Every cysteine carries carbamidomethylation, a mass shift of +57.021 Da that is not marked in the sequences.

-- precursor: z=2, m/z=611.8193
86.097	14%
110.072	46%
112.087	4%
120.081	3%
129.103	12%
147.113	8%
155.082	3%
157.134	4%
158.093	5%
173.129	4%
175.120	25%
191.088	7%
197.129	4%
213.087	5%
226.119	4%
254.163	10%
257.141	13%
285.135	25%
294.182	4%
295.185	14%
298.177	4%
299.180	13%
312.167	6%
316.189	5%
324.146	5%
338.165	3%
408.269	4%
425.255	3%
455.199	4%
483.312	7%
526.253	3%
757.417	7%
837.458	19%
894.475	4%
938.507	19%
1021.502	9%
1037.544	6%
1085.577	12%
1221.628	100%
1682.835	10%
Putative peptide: HFTPTVHVER [0.90]
Elemental formula: C55H83N17O15 | Theoretical neutral mass: 1221.6255 Da | Explained intensity: 38% | Measured neutral mass: 1221.624 Da | Order taken from the database: P4-E9
Peak annotations:
110.07 imm(H)
112.09 imm(R-17)
120.08 imm(F)
158.09 y1-17
175.12 y1
257.14 a2
285.14 b2
298.18 PTV internal
837.46 y7
938.51 y8
1085.58 y9

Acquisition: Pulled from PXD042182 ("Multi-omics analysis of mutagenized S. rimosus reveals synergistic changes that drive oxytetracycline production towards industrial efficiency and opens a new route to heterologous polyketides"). Origin (species): Streptomyces rimosus subsp. rimosus. The sample: material: cells. Enzymatic digestion was performed using trypsin. Instrument: Q Exactive HF. The peak lists were processed by MaxQuant, which moves fragments of known charge to their 1+ m/z.